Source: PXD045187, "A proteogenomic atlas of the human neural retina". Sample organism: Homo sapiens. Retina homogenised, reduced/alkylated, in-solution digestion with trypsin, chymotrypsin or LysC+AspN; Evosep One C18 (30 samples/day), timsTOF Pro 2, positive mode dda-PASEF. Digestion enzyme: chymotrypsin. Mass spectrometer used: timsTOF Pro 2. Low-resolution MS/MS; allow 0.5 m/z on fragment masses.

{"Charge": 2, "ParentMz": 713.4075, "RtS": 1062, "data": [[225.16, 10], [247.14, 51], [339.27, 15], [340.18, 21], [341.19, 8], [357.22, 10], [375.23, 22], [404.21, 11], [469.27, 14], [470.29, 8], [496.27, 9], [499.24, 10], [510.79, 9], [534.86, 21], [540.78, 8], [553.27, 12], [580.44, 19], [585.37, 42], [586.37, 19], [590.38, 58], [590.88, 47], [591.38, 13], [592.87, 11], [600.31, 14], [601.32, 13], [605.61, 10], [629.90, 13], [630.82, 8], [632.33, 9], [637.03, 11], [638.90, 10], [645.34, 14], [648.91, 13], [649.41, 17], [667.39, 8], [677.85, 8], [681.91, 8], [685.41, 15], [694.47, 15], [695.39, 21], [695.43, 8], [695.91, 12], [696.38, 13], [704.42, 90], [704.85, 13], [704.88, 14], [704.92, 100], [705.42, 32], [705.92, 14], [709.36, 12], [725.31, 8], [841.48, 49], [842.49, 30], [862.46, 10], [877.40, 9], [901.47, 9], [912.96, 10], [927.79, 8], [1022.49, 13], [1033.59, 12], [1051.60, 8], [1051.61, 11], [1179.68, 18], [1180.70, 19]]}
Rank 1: ELDKNLKPIKPM
How sure: almost certain
Modifications: none | Precursor error: -4.0 ppm | Cleavages seen: 6 of 11 | Measured neutral mass: 1424.800 Da | Stretches of unproven order: L2-D3, K4-N5, L6-K7, P8-I9, P11-M12
Annotated peaks: 225.16 = b2-H2O, 247.14 = y2, 340.18 = b3-H2O, 375.23 = y3, 469.27 = b4-NH3, 534.86 = y9^2, 585.37 = y5, 586.37 = y5+i, 590.38 = b10^2, 600.31 = b5, 648.91 = y11^2, 685.41 = a6, 695.39 = b6-H2O, 704.42 = prec-H2O^2, 841.48 = b7, 842.49 = b7+i, 1033.59 = b9-H2O, 1051.61 = b9, 1179.68 = b10